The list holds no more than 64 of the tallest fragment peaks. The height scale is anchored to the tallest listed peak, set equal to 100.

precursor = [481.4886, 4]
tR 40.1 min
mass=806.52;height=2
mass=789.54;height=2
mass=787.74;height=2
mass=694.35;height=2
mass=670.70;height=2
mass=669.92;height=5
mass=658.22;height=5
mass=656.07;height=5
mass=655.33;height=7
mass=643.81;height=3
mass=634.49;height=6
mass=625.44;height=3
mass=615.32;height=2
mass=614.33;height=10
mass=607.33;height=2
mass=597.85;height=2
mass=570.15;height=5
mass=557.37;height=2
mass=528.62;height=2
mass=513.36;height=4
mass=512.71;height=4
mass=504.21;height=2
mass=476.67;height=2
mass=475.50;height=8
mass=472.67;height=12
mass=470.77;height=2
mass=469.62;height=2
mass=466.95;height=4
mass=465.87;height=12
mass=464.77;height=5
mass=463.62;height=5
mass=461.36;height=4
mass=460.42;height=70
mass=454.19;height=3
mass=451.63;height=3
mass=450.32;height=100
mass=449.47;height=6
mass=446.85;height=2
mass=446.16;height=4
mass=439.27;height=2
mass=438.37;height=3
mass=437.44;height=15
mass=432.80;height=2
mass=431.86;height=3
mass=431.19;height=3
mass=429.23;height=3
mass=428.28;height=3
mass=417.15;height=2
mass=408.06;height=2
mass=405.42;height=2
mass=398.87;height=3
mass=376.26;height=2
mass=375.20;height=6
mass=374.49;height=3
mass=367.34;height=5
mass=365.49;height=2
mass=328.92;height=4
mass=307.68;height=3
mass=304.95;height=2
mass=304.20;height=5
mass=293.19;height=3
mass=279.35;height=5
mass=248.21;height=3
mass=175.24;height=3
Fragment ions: 175.24 (y1 +R), 304.20 (y2 +E), 375.20 (y3 +A), 446.16 (y4 +A), 614.33 (y6 +PA), 512.71 (y10(2+)), 634.49 (y12(2+) +QD), 669.92 (y13(2+) +A), 367.34 (b1 +(tmt)-H), 450.32 (b6(2+)), 597.85 (b9(2+) +GHT), 655.33 (b10(2+) +D), 437.44 (b10(3+)), 428.28 (y4-H2O), 475.50 (y9-H2O(2+)), 376.26 (y3 isotope), 615.32 (y6 isotope)
Likeliest peptide: (tmt)-HAFAQDGHTDPAAAER
Confidence: high
PTMs: a TMT 6/10/11-plex tag on the N-terminus | Molecular formula: C79[13C]4H124N25[15N]O27 | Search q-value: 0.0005 | Specificity: one end was not made by the enzyme | Residues the ladder does not order: A2-F3, Q5-D6, G7-T9, P11-A12

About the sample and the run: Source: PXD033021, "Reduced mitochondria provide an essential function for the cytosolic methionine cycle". The sample analysed here came from Paratrimastix pyriformis. Experimental condition: material: cells; tmt channels: differential centrifugation subcellular fractions (LOPIT). Digestion protease: trypsin. Acquisition details: instrument Orbitrap Fusion, fragmentation CID. MS2 resolution: low (0.5 m/z tolerance).